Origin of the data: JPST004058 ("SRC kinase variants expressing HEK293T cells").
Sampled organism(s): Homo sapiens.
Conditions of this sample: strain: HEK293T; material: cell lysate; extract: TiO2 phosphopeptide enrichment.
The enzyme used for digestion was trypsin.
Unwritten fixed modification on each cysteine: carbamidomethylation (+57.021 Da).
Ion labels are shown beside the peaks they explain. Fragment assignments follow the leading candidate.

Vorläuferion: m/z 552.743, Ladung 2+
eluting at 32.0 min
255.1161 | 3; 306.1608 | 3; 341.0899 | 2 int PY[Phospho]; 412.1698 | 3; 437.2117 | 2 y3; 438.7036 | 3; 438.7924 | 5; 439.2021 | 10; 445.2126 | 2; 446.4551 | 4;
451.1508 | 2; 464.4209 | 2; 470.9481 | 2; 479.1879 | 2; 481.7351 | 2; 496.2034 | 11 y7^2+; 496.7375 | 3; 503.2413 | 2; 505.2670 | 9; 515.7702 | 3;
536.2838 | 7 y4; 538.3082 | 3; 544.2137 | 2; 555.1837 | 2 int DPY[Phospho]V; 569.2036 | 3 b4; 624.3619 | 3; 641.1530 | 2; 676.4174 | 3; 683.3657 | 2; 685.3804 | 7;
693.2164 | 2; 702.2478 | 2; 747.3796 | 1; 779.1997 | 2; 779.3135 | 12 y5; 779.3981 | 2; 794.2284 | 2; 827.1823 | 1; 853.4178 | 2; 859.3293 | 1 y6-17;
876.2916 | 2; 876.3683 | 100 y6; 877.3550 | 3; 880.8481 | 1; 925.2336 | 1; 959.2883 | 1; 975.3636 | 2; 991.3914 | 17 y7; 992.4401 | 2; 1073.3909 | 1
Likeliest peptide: IDPY[Phospho]VFDR
Estimated confidence: confident
Elemental formula: C48H70N11O17P; Calculated monoisotopic mass: 1103.4689 Da; Share of listed intensity explained: 59%; Backbone bonds with an ion: 5 of 7; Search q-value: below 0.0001; Protein match: Cytosolic phospholipase A2 (PLA2G4A, P47712); Position in protein: 607-614; Order not shown by the fragments: F6-R8